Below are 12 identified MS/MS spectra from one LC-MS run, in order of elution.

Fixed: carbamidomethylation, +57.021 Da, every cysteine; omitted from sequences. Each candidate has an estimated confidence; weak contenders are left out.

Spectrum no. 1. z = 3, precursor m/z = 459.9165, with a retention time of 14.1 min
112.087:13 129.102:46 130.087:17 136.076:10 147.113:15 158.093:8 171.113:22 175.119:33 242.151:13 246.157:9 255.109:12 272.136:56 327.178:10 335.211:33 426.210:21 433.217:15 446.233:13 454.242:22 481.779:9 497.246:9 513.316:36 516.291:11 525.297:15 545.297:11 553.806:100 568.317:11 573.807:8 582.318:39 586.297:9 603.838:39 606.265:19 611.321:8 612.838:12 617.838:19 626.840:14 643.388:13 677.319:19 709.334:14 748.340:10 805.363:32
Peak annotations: 175.119 is y1, 513.316 is y5, 335.211 is y6²⁺, 553.806 is y11²⁺, 611.321 is y12²⁺, 272.136 is b2, 426.210 is b4, 709.334 is b7, 433.217 is b8²⁺, 573.807 is b11²⁺, 158.093 is y1-NH3, 545.297 is y11-NH3²⁺, 255.109 is b2-NH3, 454.242 is prec-NH3³⁺, 242.151 is internal LAG, 112.087 is imm R-NH3
Proposed peptide: RDPGPADRPLAGR (confidence 0.99)
Intensity explained: 49%
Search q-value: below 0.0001
Order taken from the database: P3-G4, P5-D7, P9-A11

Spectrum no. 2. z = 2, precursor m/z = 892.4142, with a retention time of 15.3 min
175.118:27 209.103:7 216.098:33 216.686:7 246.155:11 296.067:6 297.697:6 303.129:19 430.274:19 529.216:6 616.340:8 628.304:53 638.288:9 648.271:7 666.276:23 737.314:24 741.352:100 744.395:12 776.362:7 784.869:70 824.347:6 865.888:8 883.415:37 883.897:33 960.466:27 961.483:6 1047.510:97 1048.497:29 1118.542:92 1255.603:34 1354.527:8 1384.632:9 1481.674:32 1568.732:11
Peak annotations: 175.118 is y1, 246.155 is y2, 430.274 is y4, 616.340 is y6, 744.395 is y7, 960.466 is y9, 1047.510 is y10, 1118.542 is y11, 1255.603 is y12, 628.304 is y12²⁺, 1384.632 is y13, 1481.674 is y14, 741.352 is y14²⁺, 1568.732 is y15, 784.869 is y15²⁺, 216.098 is b2, 303.129 is b3, 529.216 is b5, 666.276 is b6, 737.314 is b7, 824.347 is b8, 1354.527 is b13, 776.362 is y15-NH3²⁺, 648.271 is b6-H2O, 638.288 is a6, 883.415 is prec-H2O²⁺, 883.897 is prec-NH3²⁺, 209.103 is internal HA
Proposed peptide: SQSPEHASSEQGEALAR (confidence 0.99)
Intensity explained: 93%
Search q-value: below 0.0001
Order taken from the database: S1-Q2, S9-E10, G12-E13, A14-L15

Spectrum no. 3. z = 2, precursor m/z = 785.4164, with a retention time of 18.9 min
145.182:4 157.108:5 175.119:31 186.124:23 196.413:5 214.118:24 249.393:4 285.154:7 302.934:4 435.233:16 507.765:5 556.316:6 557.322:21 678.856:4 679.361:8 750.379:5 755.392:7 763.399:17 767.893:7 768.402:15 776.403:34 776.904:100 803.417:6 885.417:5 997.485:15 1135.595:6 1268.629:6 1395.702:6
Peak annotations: 175.119 is y1, 435.233 is y3, 507.765 is y9²⁺, 678.856 is y13²⁺, 214.118 is b2, 285.154 is b3, 556.316 is b6, 750.379 is b8, 1135.595 is b12, 1395.702 is b14, 157.108 is y1-H2O, 803.417 is y7-NH3, 997.485 is y9-NH3, 1268.629 is y12-NH3, 186.124 is a2, 776.403 is prec-H2O²⁺, 776.904 is prec-NH3²⁺
Proposed peptide: NVAASLGHGTARPYR (confidence 0.90)
Intensity explained: 75%
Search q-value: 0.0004
Order taken from the database: N1-V2, A4-L6, G7-H8, G9-R12, P13-Y14

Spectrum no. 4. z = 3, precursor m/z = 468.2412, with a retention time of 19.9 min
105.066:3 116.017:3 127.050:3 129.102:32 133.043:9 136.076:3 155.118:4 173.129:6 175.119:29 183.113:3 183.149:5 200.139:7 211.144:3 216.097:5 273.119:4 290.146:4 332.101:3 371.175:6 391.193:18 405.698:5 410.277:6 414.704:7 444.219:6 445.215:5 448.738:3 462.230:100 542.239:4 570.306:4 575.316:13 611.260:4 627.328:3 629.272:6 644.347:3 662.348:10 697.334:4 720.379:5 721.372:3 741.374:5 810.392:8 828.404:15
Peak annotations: 175.119 is y1, 290.146 is y2, 391.193 is y3, 462.230 is y4, 575.316 is y5, 662.348 is y6, 200.139 is b2, 410.277 is b4, 570.306 is b5, 627.328 is b6, 741.374 is b7, 828.404 is b8, 414.704 is b8²⁺, 273.119 is y2-NH3, 444.219 is y4-H2O, 183.113 is b2-NH3, 810.392 is b8-H2O, 405.698 is b8-H2O²⁺, 183.149 is internal PL-CO, 211.144 is internal PL, 332.101 is internal CGN, 371.175 is internal PLC, 542.239 is internal PLCGN, 629.272 is internal PLCGNS, 133.043 is imm C(cam)
Proposed peptide: KAPLCGNSIATDR (confidence 0.99)
Intensity explained: 77%
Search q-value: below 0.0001
Order taken from the database: K1-A2, P3-L4

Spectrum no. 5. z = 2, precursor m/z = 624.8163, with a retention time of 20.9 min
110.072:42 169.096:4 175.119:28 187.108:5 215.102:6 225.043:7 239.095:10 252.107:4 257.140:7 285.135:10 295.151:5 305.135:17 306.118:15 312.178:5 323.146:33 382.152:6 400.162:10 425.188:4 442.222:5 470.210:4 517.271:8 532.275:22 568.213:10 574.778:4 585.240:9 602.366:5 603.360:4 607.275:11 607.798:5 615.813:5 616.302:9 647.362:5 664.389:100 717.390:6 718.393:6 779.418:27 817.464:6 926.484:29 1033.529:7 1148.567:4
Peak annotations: 175.119 is y1, 312.178 is y2, 664.389 is y6, 779.418 is y7, 926.484 is y8, 532.275 is y9²⁺, 323.146 is b3, 470.210 is b4, 585.240 is b5, 647.362 is y6-NH3, 305.135 is b3-H2O, 306.118 is b3-NH3, 568.213 is b5-NH3, 295.151 is a3, 442.222 is a4, 615.813 is prec-H2O²⁺, 616.302 is prec-NH3²⁺, 169.096 is internal PA, 257.140 is internal HF-CO, 285.135 is internal HF, 400.162 is internal HFD, 110.072 is imm H
Proposed peptide: ANHFDPAAIHR (confidence 0.99)
Intensity explained: 79%
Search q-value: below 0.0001
Order taken from the database: A1-N2, P6-I9

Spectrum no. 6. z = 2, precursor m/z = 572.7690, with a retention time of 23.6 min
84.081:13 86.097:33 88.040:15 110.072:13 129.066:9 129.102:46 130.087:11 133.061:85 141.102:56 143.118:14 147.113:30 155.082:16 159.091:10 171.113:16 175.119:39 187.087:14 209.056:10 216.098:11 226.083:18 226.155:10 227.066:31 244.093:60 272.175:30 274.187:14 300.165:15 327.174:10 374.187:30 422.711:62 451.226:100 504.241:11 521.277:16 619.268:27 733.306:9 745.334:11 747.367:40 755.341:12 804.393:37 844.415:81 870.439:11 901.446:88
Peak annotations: 147.113 is y1, 521.277 is y5, 747.367 is y7, 374.187 is y7²⁺, 804.393 is y8, 901.446 is y9, 451.226 is y9²⁺, 244.093 is b2, 129.102 is y1-H2O, 130.087 is y1-NH3, 226.083 is b2-H2O, 227.066 is b2-NH3, 88.040 is a1, 216.098 is a2, 155.082 is internal PG, 84.081 is imm K-NH3
Proposed peptide: DQPGPEGSMVK (confidence 0.99)
Intensity explained: 48%
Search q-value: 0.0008
Order taken from the database: D1-Q2, P5-E6, G7-V10

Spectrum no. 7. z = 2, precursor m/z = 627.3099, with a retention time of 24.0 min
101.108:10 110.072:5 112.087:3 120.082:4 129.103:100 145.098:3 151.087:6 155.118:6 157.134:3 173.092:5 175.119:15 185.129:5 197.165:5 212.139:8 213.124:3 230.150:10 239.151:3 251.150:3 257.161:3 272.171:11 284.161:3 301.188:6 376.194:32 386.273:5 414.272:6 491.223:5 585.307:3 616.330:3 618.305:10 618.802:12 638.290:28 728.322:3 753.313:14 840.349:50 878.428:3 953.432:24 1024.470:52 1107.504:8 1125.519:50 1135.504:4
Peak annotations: 175.119 is y1, 376.194 is y3, 491.223 is y4, 638.290 is y5, 753.313 is y6, 840.349 is y7, 953.432 is y8, 1024.470 is y9, 1125.519 is y10, 230.150 is b2, 301.188 is b3, 414.272 is b4, 616.330 is b6, 878.428 is b8, 1107.504 is y10-H2O, 212.139 is b2-H2O, 213.124 is b2-NH3, 284.161 is b3-NH3, 101.108 is a1, 618.305 is prec-H2O²⁺, 618.802 is prec-NH3²⁺, 145.098 is internal TA-CO, 157.134 is internal AL-CO, 173.092 is internal TA, 185.129 is internal AL, 112.087 is imm R-NH3, 120.082 is imm F
Proposed peptide: KTALSDFDSNR (confidence 0.99)
Intensity explained: 71%
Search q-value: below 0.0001
Order taken from the database: S9-N10

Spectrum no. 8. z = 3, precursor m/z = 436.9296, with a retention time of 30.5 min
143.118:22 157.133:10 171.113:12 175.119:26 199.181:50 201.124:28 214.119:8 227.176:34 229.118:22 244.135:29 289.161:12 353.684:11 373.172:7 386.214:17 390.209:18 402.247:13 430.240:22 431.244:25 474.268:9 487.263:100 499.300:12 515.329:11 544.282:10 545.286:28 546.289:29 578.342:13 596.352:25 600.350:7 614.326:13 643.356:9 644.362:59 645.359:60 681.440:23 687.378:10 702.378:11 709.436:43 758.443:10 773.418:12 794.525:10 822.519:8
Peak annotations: 175.119 is y1, 390.209 is y4, 487.263 is y5, 244.135 is y5²⁺, 600.350 is y6, 596.352 is b6, 709.436 is b7, 822.519 is b8, 578.342 is b6-H2O, 681.440 is a7, 794.525 is a8
Proposed peptide: LRPGATLLPSGAR (confidence 0.90)
Intensity explained: 34%
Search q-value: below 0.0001
Order taken from the database: L1-T6, S10-A12

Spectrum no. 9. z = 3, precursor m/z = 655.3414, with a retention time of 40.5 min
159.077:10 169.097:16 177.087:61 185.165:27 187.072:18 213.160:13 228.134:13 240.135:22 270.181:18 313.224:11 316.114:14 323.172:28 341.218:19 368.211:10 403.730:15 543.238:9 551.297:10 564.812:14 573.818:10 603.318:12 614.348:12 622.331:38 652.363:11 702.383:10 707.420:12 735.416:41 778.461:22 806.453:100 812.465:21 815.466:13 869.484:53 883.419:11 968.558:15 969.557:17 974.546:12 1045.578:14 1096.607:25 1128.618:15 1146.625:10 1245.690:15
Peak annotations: 177.087 is y2, 551.297 is b5, 622.331 is b6, 735.416 is b7, 368.211 is b7²⁺, 806.453 is b8, 403.730 is b8²⁺, 974.546 is b10, 1045.578 is b11, 1146.625 is b12, 573.818 is b12²⁺, 1245.690 is b13, 159.077 is y2-H2O, 1128.618 is b12-H2O, 564.812 is b12-H2O²⁺, 614.348 is b13-H2O²⁺, 707.420 is a7, 778.461 is a8, 169.097 is internal PA, 187.072 is internal GE, 228.134 is internal VGA, 240.135 is internal APA, 316.114 is internal GEE
Proposed peptide: RPAPEAIAPAATVGAGEEVSA (confidence 0.90)
Intensity explained: 62%
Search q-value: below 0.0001
Order taken from the database: R1-E5, P9-A10, G14-V19, S20-A21
Likely co-fragmented peptide: LVGAVGPLTGTPAR, 2+, precursor 654.89. Ions: 213.160 is b2, 270.181 is b3, 341.218 is b4, 812.465 is y8, 869.484 is y9, 968.558 is y10, 1096.607 is y12

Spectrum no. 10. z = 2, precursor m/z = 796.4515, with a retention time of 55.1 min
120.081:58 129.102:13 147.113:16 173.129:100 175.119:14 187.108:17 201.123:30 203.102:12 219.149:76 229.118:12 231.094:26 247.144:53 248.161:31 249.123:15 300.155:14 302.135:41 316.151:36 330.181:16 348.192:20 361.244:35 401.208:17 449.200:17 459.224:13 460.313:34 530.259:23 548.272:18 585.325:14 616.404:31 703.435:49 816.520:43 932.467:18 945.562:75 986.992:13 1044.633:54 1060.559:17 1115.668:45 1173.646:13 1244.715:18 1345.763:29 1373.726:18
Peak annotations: 147.113 is y1, 248.161 is y2, 361.244 is y3, 460.313 is y4, 616.404 is y6, 703.435 is y7, 816.520 is y8, 945.562 is y9, 1044.633 is y10, 1115.668 is y11, 1244.715 is y12, 1345.763 is y13, 247.144 is b2, 348.192 is b3, 548.272 is b5, 129.102 is y1-H2O, 330.181 is b3-H2O, 459.224 is b4-H2O, 530.259 is b5-H2O, 219.149 is a2, 229.118 is internal VE, 249.123 is internal FT, 300.155 is internal EAV, 302.135 is internal TEA, 449.200 is internal FTEA, 120.081 is imm F
Proposed peptide: VFTEAVELSGVVLTK (confidence 0.99)
Intensity explained: 71%
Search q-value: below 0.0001
Order taken from the database: V1-F2, G10-V11
Likely co-fragmented peptide: SIDVDAQGEVAELKDNINAMVR, 3+, precursor 796.40. Ions: 175.119 is y1, 201.123 is b2, 316.151 is b3, 932.467 is y8, 1060.559 is y9, 1173.646 is y10, 1373.726 is y12

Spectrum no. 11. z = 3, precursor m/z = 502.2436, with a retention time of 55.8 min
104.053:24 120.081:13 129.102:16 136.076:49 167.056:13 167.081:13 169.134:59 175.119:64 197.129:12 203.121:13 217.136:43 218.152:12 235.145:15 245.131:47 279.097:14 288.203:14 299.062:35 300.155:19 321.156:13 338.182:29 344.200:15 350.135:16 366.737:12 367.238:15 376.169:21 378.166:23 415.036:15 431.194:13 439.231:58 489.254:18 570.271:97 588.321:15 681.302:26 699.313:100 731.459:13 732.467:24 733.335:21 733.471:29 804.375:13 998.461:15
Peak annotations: 175.119 is y1, 338.182 is y2, 439.231 is y3, 570.271 is y4, 699.313 is y5, 998.461 is y8, 245.131 is b2, 344.200 is b3, 321.156 is y2-NH3, 681.302 is y5-H2O, 489.254 is b4-H2O, 217.136 is a2, 279.097 is internal YD, 300.155 is internal DAL, 350.135 is internal YDA, 378.166 is internal VYD, 104.053 is imm M, 136.076 is imm Y
Proposed peptide: LMVYDALEMTYR (confidence 0.99)
Intensity explained: 62%
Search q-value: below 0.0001
Order taken from the database: L1-M2, D5-L7

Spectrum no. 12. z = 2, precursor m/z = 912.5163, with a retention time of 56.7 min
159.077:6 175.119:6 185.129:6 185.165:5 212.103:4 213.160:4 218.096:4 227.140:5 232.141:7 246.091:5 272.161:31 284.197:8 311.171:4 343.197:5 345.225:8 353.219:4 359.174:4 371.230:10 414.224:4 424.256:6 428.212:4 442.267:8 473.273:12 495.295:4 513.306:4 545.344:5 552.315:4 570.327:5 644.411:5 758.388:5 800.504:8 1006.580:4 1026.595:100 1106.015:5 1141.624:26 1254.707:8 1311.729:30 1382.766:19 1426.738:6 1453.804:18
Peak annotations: 175.119 is y1, 232.141 is y2, 345.225 is y3, 545.344 is y5, 644.411 is y6, 800.504 is y8, 1026.595 is y10, 1141.624 is y11, 1254.707 is y12, 1311.729 is y13, 1382.766 is y14, 1453.804 is y15, 159.077 is b2, 272.161 is b3, 371.230 is b4, 442.267 is b5, 513.306 is b6, 570.327 is b7, 353.219 is b4-H2O, 424.256 is b5-H2O, 495.295 is b6-H2O, 552.315 is b7-H2O, 185.129 is internal AL, 185.165 is internal LV-CO, 213.160 is internal LV, 284.197 is internal ALV
Proposed peptide: SALVAAGLDPEGVVTVIGR (confidence 0.99)
Intensity explained: 83%
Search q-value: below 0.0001
Order taken from the database: S1-A2, P10-E11, G12-V13, T15-V16

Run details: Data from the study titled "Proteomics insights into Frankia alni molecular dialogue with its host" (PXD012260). The sample is from Frankia alni ACN14a. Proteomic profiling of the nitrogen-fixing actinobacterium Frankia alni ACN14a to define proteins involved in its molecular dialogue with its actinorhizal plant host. The sample: strain: ACN14a. The enzyme used for digestion was trypsin. Recorded on Q Exactive.